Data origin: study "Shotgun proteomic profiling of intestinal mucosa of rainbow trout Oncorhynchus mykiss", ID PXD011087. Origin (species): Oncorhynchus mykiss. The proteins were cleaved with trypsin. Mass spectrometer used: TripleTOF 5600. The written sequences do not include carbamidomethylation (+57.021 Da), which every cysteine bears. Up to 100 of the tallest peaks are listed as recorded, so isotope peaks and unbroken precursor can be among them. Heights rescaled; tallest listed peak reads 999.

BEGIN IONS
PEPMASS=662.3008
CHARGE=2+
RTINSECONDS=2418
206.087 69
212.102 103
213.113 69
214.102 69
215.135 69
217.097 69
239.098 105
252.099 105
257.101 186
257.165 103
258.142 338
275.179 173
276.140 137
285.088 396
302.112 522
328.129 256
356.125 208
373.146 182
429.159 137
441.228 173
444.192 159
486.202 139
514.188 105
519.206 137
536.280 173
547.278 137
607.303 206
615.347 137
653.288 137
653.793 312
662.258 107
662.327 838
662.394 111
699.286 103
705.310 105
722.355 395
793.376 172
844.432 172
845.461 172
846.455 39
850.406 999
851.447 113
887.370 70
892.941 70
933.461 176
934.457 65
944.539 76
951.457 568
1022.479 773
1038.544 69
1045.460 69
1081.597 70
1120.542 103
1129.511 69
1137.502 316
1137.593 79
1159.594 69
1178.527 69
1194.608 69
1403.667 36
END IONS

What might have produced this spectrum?
WDATGADANFQK
Conf.: almost certain

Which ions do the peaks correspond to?
y8 850.406
y10 1022.479
y9 951.457
b2 302.112
y6 722.355
y2-17 258.142
y11 1137.502
p-17^2+ 653.793
b3 373.146
y9-18 933.461
y4 536.280
y7 793.376
p-18^2+ 653.288
y6-17 705.310
b7-18 699.286
y9-18 isotope 934.457

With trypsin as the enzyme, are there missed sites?
There are none.

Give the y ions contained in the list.
y4, y6, y7, y8, y9, y10 and y11.

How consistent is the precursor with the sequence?
m/z (calc) = 662.3018; error = -1.6 ppm.